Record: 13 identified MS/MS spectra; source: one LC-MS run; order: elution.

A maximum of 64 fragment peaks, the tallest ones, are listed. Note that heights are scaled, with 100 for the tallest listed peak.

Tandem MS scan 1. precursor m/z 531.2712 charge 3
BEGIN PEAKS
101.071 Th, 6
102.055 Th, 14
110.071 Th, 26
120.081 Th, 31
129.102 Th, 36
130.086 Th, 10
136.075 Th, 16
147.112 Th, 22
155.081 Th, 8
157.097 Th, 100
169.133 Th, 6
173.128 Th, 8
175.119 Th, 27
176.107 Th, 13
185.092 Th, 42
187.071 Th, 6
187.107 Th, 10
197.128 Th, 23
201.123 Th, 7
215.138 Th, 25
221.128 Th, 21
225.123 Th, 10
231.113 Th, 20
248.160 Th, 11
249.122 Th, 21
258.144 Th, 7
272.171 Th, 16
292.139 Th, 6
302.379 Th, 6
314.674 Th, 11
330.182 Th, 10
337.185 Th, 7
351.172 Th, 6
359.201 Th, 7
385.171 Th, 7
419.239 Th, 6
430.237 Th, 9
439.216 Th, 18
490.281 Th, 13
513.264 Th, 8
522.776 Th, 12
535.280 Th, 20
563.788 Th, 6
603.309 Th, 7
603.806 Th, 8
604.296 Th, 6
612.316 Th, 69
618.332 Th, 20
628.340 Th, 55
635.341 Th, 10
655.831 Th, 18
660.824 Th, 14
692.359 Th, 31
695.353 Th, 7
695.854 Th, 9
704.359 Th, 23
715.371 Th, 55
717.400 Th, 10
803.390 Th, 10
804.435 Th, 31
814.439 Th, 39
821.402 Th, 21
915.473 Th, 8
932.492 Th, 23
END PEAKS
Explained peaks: 175.119 is y1, 272.171 is y2, 419.239 is y3, 490.281 is y4, 618.332 is y5, 717.400 is y6, 359.201 is y6²⁺, 804.435 is y7, 932.492 is y8, 535.280 is y9²⁺, 563.788 is y10²⁺, 612.316 is y11²⁺, 655.831 is y12²⁺, 704.359 is y13²⁺, 185.092 is b2, 660.824 is b13²⁺, 915.473 is y8-NH3, 603.309 is y11-H2O²⁺, 603.806 is y11-NH3²⁺, 695.353 is y13-H2O²⁺, 157.097 is a2, 155.081 is internal-PG, 187.107 is internal-SV, 292.139 is internal-PGH, 101.071 is Imm-Q, 110.071 is Imm-H, 120.081 is Imm-F, 695.854 is y13-H2O²⁺ iso1
Peptide call: SPPSPGHQSVQAFPR [99%]
Calculated mass: 1590.7903 Da
Matched intensity: 49%
Bond coverage: 13 of 14
From protein: Serine/threonine-protein kinase LMTK1 (Aatk, Q80YE4)
Neutral mass: 1590.792 Da

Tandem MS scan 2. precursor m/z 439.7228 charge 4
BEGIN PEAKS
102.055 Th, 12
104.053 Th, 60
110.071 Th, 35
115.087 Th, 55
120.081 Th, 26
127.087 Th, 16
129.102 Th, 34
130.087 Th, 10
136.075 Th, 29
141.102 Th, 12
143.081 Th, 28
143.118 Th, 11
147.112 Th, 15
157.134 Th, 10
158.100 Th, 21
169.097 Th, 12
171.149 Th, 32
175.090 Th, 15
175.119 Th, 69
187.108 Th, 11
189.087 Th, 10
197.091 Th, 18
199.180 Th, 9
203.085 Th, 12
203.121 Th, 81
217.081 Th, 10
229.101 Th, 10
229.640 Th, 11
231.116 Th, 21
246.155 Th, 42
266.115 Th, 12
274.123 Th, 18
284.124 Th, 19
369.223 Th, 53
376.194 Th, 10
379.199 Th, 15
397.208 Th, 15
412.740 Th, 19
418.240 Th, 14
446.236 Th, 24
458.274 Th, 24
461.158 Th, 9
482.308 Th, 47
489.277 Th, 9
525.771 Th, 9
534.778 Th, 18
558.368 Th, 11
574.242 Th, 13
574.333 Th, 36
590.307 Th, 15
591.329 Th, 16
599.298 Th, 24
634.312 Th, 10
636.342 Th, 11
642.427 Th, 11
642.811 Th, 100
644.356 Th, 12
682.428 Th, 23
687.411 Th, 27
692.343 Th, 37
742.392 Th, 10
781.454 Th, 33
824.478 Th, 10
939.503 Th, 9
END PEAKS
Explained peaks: 175.119 is y1, 246.155 is y2, 446.236 is y4, 574.333 is y5, 687.411 is y6, 824.478 is y7, 412.740 is y7²⁺, 939.503 is y8, 534.778 is y9²⁺, 599.298 is y10²⁺, 642.811 is y11²⁺, 692.343 is y12²⁺, 143.081 is b2, 274.123 is b3, 525.771 is y9-H2O²⁺, 115.087 is a2, 169.097 is internal-VS-H2O, 175.090 is internal-AM-CO, 187.108 is internal-VS, 189.087 is internal-SE-CO, 203.085 is internal-AM, 203.121 is internal-MV-CO, 217.081 is internal-SE, 231.116 is internal-MV, 461.158 is internal-SEED, 102.055 is Imm-E, 104.053 is Imm-M, 110.071 is Imm-H
Peptide call: AAMVVSEEDHLKAEAR [99%]
Calculated mass: 1754.8621 Da
Matched intensity: 56%
Bond coverage: 13 of 15
Neutral mass: 1754.862 Da

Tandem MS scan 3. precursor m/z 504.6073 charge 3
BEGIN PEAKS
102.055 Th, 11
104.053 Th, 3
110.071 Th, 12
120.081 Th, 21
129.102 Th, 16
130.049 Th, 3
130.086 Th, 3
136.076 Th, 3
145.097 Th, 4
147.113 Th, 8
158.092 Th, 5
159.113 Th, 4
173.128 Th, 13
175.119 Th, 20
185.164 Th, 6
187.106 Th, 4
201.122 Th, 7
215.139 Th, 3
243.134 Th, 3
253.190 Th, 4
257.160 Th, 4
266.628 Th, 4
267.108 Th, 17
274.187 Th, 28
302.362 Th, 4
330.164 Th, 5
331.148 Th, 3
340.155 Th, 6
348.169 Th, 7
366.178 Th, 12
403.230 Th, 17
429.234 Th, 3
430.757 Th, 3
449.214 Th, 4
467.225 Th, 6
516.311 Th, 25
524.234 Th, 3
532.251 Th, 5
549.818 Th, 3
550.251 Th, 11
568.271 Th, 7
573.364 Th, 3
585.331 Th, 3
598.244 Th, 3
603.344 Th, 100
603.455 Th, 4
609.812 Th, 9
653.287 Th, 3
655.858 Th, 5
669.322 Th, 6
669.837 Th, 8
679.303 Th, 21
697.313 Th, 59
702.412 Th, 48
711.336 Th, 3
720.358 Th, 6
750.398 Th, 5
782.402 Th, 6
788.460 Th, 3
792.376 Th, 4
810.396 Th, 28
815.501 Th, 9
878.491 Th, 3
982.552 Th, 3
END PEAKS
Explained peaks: 175.119 is y1, 274.187 is y2, 403.230 is y3, 516.311 is y4, 603.344 is y5, 702.412 is y6, 815.501 is y7, 267.108 is b2, 366.178 is b3, 467.225 is b4, 568.271 is b5, 697.313 is b6, 810.396 is b7, 158.092 is y1-NH3, 257.160 is y2-NH3, 585.331 is y5-H2O, 348.169 is b3-H2O, 449.214 is b4-H2O, 679.303 is b6-H2O, 340.155 is b6-H2O²⁺, 669.322 is a6, 782.402 is a7, 159.113 is internal-VS-CO, 173.128 is internal-VT-CO, 187.106 is internal-VS, 201.122 is internal-VT, 215.139 is internal-EI-CO, 243.134 is internal-EI, 330.164 is internal-EVT, 429.234 is internal-EIVS, 102.055 is Imm-E, 110.071 is Imm-H
Peptide call: HEVTTEIVSLEVR [99%]
Calculated mass: 1510.7991 Da
Matched intensity: 75%
Bond coverage: 11 of 12
From protein: Syntaxin-binding protein 5-like (Stxbp5l, Q5DQR4)
Neutral mass: 1510.800 Da

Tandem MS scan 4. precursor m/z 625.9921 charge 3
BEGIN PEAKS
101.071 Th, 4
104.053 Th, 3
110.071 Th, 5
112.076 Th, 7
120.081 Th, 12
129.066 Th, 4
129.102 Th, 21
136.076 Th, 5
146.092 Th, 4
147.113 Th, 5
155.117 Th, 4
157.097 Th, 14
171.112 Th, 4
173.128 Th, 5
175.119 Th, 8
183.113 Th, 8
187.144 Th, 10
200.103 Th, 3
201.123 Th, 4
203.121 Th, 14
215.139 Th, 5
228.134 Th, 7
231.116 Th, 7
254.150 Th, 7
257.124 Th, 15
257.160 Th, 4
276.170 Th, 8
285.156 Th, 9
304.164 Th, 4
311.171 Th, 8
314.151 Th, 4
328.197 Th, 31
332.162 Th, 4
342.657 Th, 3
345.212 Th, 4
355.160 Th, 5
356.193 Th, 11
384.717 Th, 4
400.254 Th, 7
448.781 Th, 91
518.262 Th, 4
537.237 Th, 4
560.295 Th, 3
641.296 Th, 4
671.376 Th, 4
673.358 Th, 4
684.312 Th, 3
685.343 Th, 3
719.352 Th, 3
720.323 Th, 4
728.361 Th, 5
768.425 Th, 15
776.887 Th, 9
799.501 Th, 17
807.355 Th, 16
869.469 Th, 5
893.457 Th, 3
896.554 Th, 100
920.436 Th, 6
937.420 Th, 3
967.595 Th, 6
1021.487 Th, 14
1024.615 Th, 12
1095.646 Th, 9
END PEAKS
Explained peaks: 147.113 is y1, 345.212 is y3, 671.376 is y6, 768.425 is y7, 384.717 is y7²⁺, 869.469 is y8, 728.361 is y14²⁺, 776.887 is y15²⁺, 518.262 is y15³⁺, 129.102 is y1-H2O, 719.352 is y14-H2O²⁺, 183.113 is a2, 101.071 is Imm-Q, 110.071 is Imm-H, 120.081 is Imm-F
Peptide call: (-17.03)-QVLPSGASHFTPPQTPTK [90%]
Calculated mass: 1874.9527 Da
Matched intensity: 17%
Bond coverage: 7 of 17
From protein: Caskin-1 (Caskin1, Q6P9K8)
Neutral mass: 1874.954 Da
Probably mixed in: GVAGAPPTVTLLR, 2+, precursor 626.37. Ions: 157.097 is b2, 175.119 is y1, 228.134 is b3, 285.156 is b4, 356.193 is b5, 799.501 is y7, 896.554 is y8, 967.595 is y9, 1024.615 is y10, 1095.646 is y11

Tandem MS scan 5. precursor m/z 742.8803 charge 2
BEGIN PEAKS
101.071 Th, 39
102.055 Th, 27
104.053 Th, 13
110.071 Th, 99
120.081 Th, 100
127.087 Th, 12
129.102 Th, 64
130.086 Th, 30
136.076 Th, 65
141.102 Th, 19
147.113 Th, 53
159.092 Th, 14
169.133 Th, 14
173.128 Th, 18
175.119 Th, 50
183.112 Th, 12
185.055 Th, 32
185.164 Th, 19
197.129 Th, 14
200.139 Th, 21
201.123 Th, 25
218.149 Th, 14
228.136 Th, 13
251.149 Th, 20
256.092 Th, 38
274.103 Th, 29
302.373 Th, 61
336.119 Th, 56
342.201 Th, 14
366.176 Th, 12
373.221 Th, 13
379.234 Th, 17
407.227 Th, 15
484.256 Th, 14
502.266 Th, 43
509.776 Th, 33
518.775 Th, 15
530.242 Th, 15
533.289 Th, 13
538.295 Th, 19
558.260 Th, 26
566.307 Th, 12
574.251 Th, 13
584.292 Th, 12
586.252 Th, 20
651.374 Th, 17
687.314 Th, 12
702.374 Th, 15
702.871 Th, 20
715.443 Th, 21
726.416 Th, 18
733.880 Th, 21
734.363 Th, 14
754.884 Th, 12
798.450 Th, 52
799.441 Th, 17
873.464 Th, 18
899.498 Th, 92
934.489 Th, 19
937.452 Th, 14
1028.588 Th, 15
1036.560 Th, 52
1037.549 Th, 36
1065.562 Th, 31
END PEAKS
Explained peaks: 175.119 is y1, 538.295 is y4, 651.374 is y5, 798.450 is y6, 899.498 is y7, 1036.560 is y8, 518.775 is y8²⁺, 336.119 is b3, 586.252 is b5, 687.314 is b6, 509.776 is y8-H2O²⁺, 566.307 is y9-H2O²⁺, 558.260 is a5, 733.880 is p-H2O²⁺, 734.363 is p-NH3²⁺, 251.149 is internal-LH, 366.176 is internal-DLH, 110.071 is Imm-H, 120.081 is Imm-F, 136.076 is Imm-Y, 799.441 is y6 iso1, 1037.549 is y8 iso1
Peptide call: YGDLHTFLLYSR [99%]
Calculated mass: 1483.7460 Da
Matched intensity: 47%
Bond coverage: 7 of 11
Neutral mass: 1483.746 Da

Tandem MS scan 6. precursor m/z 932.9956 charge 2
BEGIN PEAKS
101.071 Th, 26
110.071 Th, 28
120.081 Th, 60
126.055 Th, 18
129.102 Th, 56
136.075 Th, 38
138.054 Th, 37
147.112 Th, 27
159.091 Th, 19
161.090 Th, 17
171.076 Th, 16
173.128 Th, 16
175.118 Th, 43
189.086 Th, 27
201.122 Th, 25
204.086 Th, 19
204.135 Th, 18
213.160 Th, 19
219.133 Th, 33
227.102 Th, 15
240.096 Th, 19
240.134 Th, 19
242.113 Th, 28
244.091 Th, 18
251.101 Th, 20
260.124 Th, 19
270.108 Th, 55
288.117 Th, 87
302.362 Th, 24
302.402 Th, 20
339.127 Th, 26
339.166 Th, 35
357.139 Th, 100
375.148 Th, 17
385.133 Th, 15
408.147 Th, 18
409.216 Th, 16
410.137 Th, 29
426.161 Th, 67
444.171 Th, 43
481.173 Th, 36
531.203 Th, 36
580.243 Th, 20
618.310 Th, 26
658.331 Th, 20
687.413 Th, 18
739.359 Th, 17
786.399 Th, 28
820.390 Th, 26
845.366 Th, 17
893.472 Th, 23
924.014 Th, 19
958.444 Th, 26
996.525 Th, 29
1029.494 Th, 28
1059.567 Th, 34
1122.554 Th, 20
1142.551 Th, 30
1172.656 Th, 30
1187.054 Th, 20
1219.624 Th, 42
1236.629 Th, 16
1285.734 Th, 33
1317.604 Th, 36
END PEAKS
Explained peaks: 175.118 is y1, 687.413 is y6, 1059.567 is y9, 1172.656 is y10, 1285.734 is y11, 410.137 is b3, 481.173 is b4, 580.243 is b5, 251.101 is a2, 101.071 is Imm-Q, 136.075 is Imm-Y
Peptide call: DYMAVLIKEDGTLQLR [99%]
Calculated mass: 1863.9764 Da
Matched intensity: 18%
Bond coverage: 7 of 15
Neutral mass: 1863.977 Da

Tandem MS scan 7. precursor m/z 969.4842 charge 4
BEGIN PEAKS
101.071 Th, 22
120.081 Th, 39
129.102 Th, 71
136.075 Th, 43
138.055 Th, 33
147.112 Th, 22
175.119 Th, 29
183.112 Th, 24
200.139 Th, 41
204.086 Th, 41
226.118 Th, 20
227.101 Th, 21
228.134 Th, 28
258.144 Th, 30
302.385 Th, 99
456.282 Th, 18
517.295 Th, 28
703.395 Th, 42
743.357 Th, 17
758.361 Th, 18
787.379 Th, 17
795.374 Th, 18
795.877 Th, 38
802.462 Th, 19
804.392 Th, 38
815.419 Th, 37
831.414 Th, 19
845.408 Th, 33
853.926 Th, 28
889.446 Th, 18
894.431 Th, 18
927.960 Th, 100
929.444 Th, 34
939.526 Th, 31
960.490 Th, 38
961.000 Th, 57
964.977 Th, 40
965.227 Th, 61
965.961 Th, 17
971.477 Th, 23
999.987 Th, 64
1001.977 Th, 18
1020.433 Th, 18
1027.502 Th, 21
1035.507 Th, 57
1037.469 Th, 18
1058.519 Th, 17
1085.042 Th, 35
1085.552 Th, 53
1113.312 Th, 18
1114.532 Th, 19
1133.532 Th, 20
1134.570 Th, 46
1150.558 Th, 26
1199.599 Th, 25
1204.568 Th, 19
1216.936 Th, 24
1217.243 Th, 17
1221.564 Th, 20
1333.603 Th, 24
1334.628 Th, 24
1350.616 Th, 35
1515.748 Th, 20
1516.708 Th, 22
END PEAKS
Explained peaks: 147.112 is y1, 517.295 is y4, 703.395 is y6, 802.462 is y7, 939.526 is y8, 1515.748 is y13, 758.361 is y13²⁺, 927.960 is y16²⁺, 971.477 is y17²⁺, 999.987 is y18²⁺, 1035.507 is y19²⁺, 1085.042 is y20²⁺, 1134.570 is y21²⁺, 228.134 is b2, 1037.469 is b8, 1150.558 is b9, 1221.564 is b10, 1350.616 is b11, 804.392 is b13²⁺, 853.926 is b14²⁺, 787.379 is b21³⁺, 129.102 is y1-H2O, 258.144 is y2-H2O, 1020.433 is b8-NH3, 1133.532 is b9-NH3, 1204.568 is b10-NH3, 1333.603 is b11-NH3, 795.374 is b13-H2O²⁺, 795.877 is b13-NH3²⁺, 845.408 is b14-NH3²⁺, 894.431 is b15-H2O²⁺, 1001.977 is b18-H2O²⁺, 101.071 is a1, 200.139 is a2, 964.977 is p-H2O⁴⁺, 965.227 is p-NH3⁴⁺, 227.101 is internal-PE, 456.282 is internal-KEVV, 120.081 is Imm-F, 1085.552 is y20²⁺ iso1, 1334.628 is b11-NH3 iso1
Peptide call: QVDELEHWIAEKEVVAGSPELGQDFEHVSVLQEK [99%]
Calculated mass: 3873.9061 Da
Matched intensity: 66%
Bond coverage: 17 of 33
Neutral mass: 3873.908 Da

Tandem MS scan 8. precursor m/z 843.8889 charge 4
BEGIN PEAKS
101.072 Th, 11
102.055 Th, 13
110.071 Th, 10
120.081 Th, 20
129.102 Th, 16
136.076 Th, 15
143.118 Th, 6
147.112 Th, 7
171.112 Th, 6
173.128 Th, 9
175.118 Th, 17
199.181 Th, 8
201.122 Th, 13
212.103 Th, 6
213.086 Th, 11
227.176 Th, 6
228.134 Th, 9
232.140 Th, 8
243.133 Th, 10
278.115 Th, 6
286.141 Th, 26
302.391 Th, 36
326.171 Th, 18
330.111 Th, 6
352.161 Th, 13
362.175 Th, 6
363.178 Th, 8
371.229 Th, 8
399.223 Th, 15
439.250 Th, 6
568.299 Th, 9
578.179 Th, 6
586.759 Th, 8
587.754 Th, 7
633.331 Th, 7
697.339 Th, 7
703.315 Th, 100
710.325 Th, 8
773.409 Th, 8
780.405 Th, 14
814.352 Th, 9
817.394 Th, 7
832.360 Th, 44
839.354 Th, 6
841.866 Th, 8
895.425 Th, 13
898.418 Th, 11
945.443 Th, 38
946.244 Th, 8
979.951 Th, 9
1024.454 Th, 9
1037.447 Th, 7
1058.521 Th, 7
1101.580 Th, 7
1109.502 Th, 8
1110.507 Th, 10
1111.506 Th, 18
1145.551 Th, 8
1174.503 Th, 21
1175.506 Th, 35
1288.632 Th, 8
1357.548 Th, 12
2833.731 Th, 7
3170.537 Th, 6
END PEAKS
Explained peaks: 175.118 is y1, 232.140 is y2, 363.178 is y3, 703.315 is y6, 352.161 is y6²⁺, 832.360 is y7, 945.443 is y8, 1058.521 is y9, 1145.551 is y10, 633.331 is b5, 780.405 is b6, 895.425 is b7, 1024.454 is b8, 1357.548 is b11, 841.866 is b14²⁺, 898.418 is b15²⁺, 814.352 is y7-H2O, 173.128 is internal-SL-CO, 199.181 is internal-LL-CO, 201.122 is internal-SL, 212.103 is internal-PN, 213.086 is internal-DP, 227.176 is internal-LL, 243.133 is internal-LE, 326.171 is internal-PDL, 439.250 is internal-PDLL, 568.299 is internal-PDLLE, 697.339 is internal-PDLLEE, 101.072 is Imm-Q, 102.055 is Imm-E, 120.081 is Imm-F
Peptide call: KTQQFFDEM(+15.99)ADPDLLEESSSLLEPNEMGR [99%]
Calculated mass: 3371.5174 Da
Matched intensity: 56%
Bond coverage: 15 of 28
Neutral mass: 3371.526 Da

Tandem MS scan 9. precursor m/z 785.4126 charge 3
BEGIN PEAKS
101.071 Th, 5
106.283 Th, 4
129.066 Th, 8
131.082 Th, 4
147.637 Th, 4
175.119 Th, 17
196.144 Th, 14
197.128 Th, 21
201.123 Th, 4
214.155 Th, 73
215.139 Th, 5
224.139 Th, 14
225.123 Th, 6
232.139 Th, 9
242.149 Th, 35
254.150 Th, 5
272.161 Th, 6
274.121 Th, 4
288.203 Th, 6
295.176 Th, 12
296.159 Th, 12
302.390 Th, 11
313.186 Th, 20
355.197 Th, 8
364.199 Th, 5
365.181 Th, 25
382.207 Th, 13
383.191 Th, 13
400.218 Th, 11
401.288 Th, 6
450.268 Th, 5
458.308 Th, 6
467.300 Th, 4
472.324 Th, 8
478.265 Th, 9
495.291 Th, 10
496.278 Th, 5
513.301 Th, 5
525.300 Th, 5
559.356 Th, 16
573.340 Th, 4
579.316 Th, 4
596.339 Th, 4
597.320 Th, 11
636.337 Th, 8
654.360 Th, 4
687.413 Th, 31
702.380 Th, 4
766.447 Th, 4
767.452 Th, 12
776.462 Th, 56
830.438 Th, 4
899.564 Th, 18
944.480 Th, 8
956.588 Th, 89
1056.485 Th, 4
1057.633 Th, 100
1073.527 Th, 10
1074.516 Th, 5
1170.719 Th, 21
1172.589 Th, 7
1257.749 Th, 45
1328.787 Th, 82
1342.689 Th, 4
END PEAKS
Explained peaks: 175.119 is y1, 232.139 is y2, 458.308 is y4, 573.340 is y5, 702.380 is y6, 830.438 is y7, 944.480 is y8, 1073.527 is y9, 1172.589 is y10, 1342.689 is y12, 274.121 is b2, 1056.485 is y9-NH3, 101.071 is Imm-Q, 1074.516 is y9 iso1
Peptide call: IC(+57.02)TIGIAPWGIVENQEDLIGR [90%]
Calculated mass: 2353.2100 Da
Matched intensity: 9%
Bond coverage: 11 of 20
Neutral mass: 2353.216 Da

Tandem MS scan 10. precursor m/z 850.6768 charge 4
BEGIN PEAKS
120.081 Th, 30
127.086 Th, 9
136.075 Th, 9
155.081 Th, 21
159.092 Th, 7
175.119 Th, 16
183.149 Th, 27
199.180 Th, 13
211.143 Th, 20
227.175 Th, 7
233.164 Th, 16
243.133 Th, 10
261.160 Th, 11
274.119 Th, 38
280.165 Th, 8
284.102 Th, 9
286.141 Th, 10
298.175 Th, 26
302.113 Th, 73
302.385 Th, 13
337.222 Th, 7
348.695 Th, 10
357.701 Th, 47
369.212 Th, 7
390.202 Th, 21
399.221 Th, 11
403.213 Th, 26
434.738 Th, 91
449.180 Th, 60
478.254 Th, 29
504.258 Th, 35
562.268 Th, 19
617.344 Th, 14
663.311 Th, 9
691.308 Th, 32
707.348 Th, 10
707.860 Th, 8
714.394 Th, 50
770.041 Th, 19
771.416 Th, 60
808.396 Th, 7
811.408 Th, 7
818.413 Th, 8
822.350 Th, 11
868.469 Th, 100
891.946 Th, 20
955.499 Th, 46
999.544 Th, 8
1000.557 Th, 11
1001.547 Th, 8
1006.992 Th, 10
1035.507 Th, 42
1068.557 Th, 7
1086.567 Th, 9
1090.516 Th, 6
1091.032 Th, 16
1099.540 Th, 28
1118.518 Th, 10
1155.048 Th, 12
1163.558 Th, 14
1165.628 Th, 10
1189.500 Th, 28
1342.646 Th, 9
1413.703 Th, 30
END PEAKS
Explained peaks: 175.119 is y1, 403.213 is y3, 504.258 is y4, 617.344 is y5, 714.394 is y6, 357.701 is y6²⁺, 771.416 is y7, 868.469 is y8, 434.738 is y8²⁺, 955.499 is y9, 478.254 is y9²⁺, 1165.628 is y11, 302.113 is b2, 449.180 is b3, 562.268 is b4, 691.308 is b5, 822.350 is b6, 348.695 is y6-H2O²⁺, 284.102 is b2-H2O, 274.119 is a2, 663.311 is a5, 127.086 is internal-PG-CO, 155.081 is internal-PG, 183.149 is internal-PI-CO, 211.143 is internal-PI, 233.164 is internal-FI-CO, 243.133 is internal-IE, 261.160 is internal-FI, 280.165 is internal-PIS-H2O, 298.175 is internal-PIS, 369.212 is internal-APIS, 390.202 is internal-FIE, 120.081 is Imm-F, 159.092 is Imm-W
Peptide call: DWFIEMPTESKKDEWGLAAPISPGPLTPMR [99%]
Calculated mass: 3398.6679 Da
Matched intensity: 72%
Bond coverage: 14 of 29
From protein: Microtubule-associated protein 2 (Map2, P20357)
Neutral mass: 3398.678 Da

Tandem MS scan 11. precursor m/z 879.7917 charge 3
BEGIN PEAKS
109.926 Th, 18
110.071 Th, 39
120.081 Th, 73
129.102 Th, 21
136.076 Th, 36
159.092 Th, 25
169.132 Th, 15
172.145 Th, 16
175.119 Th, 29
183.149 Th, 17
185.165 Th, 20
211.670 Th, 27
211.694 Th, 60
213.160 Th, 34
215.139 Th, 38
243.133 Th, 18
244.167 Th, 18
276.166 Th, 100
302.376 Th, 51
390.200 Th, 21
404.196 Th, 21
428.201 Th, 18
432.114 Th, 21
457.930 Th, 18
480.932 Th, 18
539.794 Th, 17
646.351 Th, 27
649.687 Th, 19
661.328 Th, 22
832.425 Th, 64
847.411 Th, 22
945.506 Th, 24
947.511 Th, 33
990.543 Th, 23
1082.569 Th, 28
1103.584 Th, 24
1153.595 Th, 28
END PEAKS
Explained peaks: 175.119 is y1, 276.166 is y2, 646.351 is y6, 832.425 is y7, 945.506 is y8, 1082.569 is y9, 1153.595 is y10, 990.543 is y18²⁺, 243.133 is b2, 390.200 is b3, 215.139 is a2, 110.071 is Imm-H, 120.081 is Imm-F, 159.092 is Imm-W
Peptide call: EIFMHSGLTQNLLAHIWALADTR [90%]
Calculated mass: 2636.3533 Da
Matched intensity: 49%
Bond coverage: 10 of 22
Neutral mass: 2636.353 Da

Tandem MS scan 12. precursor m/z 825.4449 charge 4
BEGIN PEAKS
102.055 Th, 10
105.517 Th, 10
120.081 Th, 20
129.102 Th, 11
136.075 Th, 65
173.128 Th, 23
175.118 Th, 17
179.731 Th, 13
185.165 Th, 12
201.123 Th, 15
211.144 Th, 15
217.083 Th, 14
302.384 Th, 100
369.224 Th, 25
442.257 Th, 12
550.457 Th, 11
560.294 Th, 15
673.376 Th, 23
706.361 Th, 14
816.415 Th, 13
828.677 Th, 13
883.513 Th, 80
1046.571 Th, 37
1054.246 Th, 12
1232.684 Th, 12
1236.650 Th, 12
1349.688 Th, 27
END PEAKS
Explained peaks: 175.118 is y1, 560.294 is y5, 673.376 is y6, 442.257 is y8²⁺, 1046.571 is y9, 1232.684 is y11, 217.083 is b2, 883.513 is b8, 1349.688 is b13, 173.128 is internal-LS-CO, 201.123 is internal-LS, 211.144 is internal-PI, 102.055 is Imm-E, 136.075 is Imm-Y
Peptide call: TDVVELLLSHGANPSVTGLYSVYPIIWAAGR [90%]
Calculated mass: 3297.7398 Da
Matched intensity: 58%
Bond coverage: 9 of 30
Neutral mass: 3297.750 Da

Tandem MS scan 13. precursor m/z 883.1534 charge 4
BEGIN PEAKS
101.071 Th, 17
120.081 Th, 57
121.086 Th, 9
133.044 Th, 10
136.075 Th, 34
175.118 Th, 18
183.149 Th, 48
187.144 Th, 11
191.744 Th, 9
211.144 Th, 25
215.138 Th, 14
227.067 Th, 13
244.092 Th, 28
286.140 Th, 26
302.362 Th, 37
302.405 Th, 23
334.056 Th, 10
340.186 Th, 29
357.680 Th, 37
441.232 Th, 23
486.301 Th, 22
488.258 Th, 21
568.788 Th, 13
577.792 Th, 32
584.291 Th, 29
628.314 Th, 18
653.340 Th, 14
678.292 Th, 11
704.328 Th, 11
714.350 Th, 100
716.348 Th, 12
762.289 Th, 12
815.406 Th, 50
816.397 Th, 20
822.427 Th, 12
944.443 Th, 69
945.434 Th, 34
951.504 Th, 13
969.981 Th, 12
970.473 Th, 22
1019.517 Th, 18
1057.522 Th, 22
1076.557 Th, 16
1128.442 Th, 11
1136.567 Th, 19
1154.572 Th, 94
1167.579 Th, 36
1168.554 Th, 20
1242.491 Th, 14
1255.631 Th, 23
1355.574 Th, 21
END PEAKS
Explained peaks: 175.118 is y1, 488.258 is y4, 714.350 is y6, 357.680 is y6²⁺, 815.406 is y7, 944.443 is y8, 1057.522 is y9, 1154.572 is y10, 577.792 is y10²⁺, 1255.631 is y11, 628.314 is y11²⁺, 215.138 is b2, 1128.442 is b9, 1242.491 is b10, 1355.574 is b11, 1136.567 is y10-H2O, 568.788 is y10-H2O²⁺, 704.328 is b6-H2O, 187.144 is a2, 183.149 is internal-PI-CO, 211.144 is internal-PI, 244.092 is internal-QD, 286.140 is internal-LGD, 340.186 is internal-PIE, 441.232 is internal-TPIE, 101.071 is Imm-Q, 120.081 is Imm-F, 133.044 is Imm-C(cam), 136.075 is Imm-Y, 121.086 is Imm-F iso1, 816.397 is y7 iso1, 945.434 is y8 iso1
Peptide call: LTYSQEMC(+57.02)DNIQDMLGDLFTPIETPEAQNR [90%]
Calculated mass: 3528.5847 Da
Matched intensity: 74%
Bond coverage: 12 of 29
Neutral mass: 3528.584 Da

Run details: The study covers Mus musculus and Rattus norvegicus. Experimental condition: material: brain membrane fraction; treatment: none (input membranes); method: Q Exactive HF-X, HCD top25. Digestion enzyme: trypsin. Fragmentation type: HCD.